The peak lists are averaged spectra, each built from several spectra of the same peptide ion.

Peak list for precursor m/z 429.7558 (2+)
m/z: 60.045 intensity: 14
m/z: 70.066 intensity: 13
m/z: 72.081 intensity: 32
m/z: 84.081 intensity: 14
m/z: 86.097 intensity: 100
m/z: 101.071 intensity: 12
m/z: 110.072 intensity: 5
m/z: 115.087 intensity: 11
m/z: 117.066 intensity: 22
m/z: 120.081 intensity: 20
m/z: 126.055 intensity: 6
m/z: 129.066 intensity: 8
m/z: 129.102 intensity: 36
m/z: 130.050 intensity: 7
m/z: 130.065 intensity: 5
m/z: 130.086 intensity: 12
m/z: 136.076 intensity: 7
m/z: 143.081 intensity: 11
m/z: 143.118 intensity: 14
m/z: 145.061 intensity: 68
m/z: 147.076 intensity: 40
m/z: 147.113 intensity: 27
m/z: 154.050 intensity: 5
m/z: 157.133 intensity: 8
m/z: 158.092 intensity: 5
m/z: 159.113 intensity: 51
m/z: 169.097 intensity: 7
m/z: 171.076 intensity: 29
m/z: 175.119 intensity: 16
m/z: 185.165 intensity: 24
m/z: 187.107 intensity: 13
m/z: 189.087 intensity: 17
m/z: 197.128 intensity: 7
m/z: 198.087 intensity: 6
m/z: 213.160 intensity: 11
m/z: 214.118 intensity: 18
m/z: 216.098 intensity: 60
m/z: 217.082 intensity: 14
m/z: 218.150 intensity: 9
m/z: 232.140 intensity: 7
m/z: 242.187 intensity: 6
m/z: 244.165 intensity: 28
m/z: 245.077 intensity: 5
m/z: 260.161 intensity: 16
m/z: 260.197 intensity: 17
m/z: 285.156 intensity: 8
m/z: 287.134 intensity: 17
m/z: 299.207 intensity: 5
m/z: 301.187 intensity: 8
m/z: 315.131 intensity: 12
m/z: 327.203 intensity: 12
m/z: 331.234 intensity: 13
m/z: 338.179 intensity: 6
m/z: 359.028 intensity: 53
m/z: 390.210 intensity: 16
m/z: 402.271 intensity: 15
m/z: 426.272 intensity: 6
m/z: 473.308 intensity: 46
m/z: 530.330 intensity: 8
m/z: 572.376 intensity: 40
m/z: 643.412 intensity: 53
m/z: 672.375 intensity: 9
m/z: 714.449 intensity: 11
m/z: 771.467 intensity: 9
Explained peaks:
a1 60.045
imm. V 72.081
imm. K-NH3 84.081
imm. L/I 86.097
internal GA-CO 101.071
internal AA-CO 115.087
a2 117.066
internal GA 129.066
y1-H2O 129.102
y1-NH3 130.086
internal AA 143.081
b2 145.061
y1 147.113
b3-H2O 198.087
internal AAA 214.118
b3 216.098
y2-H2O 242.187
y2 260.197
b4 287.134
internal AAAL 327.203
y3 331.234
y4 402.271
y5 473.308
y6 572.376
y7 643.412
y8 714.449
y9 771.467
Suggested sequence: SGAAVAAALK (0.99)
Chemical formula: C37H67N11O12; Theoretical neutral mass: 857.4971 Da; Intensity explained: 57%; Bond coverage: 9 of 9; Protein: Cysteine synthase A (cysK, P0ABK5); Species: Escherichia coli; Residues the ladder does not order: none

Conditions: Taxon: Escherichia coli. Precursor fragmentation: HCD.